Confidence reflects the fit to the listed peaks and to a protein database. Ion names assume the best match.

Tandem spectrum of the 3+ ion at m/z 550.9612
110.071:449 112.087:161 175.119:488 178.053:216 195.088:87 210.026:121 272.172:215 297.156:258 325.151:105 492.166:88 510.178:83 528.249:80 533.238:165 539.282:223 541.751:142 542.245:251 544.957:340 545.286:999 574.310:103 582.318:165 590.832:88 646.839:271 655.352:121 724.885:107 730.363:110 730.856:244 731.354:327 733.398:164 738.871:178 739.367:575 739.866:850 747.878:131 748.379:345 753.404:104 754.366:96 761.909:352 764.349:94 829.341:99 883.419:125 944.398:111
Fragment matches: 175.12 y1+ +R; 590.83 y6++; 655.35 y7++ +E; 733.40 y9++ +GV; 761.91 y10++ +G; 582.32 y6-NH3++; 646.84 y7-NH3++; 724.89 y9-NH3++; 325.15 b4-NH3+; 730.36 b10-NH3++; 544.96 precursor-H2O+++; 545.29 precursor-NH3+++; 112.09 R-NH3 immonium
Suggested sequence: QGGVEEQC[Carbamidomethyl]K[TMTpro]RR
Probability: 99%
Precursor mass error: +1.5 ppm
Explained intensity: 38%
Cleavages seen: 5 of 10
From protein: Dedicator of cytokinesis protein 9 (Dock9, Q8BIK4)
Observed mass: 1649.862 Da

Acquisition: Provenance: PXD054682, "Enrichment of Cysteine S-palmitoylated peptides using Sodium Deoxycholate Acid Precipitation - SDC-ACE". Organisms in this study: Acyrthosiphon pisum and Mus musculus. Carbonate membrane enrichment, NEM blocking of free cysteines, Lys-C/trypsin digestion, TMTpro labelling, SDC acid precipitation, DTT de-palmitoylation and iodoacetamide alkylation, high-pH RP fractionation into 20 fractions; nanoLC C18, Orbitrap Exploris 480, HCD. Recorded for this sample: material: tissue membrane protein fraction (pooled TMT mix of six tissues); tmt channels: kidney, heart, brain, liver, brown adipose tissue, white adipose tissue (2 replicates each), tissue mixture; extract: SDC-ACE enriched de-palmitoylated peptides; method: TMTpro labelling, high pH RP fractionation, Orbitrap Exploris 480, HCD; fraction: high pH fraction 05. The sample was digested using trypsin. For these spectra the fragmentation method was HCD.